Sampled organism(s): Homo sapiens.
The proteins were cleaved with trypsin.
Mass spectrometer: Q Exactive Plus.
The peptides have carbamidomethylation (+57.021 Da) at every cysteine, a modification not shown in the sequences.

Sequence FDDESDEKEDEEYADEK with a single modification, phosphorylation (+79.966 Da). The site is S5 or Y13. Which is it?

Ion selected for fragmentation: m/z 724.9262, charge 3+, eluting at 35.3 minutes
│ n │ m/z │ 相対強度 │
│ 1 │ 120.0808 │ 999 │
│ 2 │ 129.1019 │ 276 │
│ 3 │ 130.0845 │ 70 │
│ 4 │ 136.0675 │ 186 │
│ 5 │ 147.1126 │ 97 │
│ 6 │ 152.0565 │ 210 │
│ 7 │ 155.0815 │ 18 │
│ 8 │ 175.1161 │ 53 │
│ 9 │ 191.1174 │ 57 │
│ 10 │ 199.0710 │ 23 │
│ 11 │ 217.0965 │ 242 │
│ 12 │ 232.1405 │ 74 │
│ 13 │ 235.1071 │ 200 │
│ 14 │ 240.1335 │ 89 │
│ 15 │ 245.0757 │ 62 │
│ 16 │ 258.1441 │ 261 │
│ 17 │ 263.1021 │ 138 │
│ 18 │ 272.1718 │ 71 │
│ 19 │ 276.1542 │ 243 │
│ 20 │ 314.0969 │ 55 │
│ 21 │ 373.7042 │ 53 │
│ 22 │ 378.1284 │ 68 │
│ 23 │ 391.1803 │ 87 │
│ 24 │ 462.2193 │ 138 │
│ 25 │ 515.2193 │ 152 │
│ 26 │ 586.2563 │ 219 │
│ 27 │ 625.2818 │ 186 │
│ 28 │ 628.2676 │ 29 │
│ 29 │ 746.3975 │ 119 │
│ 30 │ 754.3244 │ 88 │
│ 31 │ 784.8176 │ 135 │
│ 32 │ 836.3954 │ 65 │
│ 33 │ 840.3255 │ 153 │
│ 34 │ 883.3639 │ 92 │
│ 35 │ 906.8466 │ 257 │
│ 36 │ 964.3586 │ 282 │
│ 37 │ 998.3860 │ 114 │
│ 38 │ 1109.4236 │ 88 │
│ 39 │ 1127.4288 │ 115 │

y5+ at 625.2818, y8+ at 998.3860 and y9+ at 1127.4288 will fit S5 but will not fit Y13. site: S5 | peptide: FDDES(+79.97)DEKEDEEYADEK.

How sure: 99%
Fragment annotation:
120.0808 imm F
129.1019 y1-H2O+
130.0845 y1-NH3+
147.1126 y1+
235.1071 a2+
245.0757 int. DE
258.1441 y2-H2O+
263.1021 b2+
276.1542 y2+
378.1284 b3+
391.1803 y3+
462.2193 y4+
625.2818 y5+
628.2676 y10++
754.3244 y6+
784.8176 y13-H3PO4++
883.3639 y7+
906.8466 y15-H3PO4++
964.3586 y16-H3PO4++
998.3860 y8+
1109.4236 y9-H2O+
1127.4288 y9+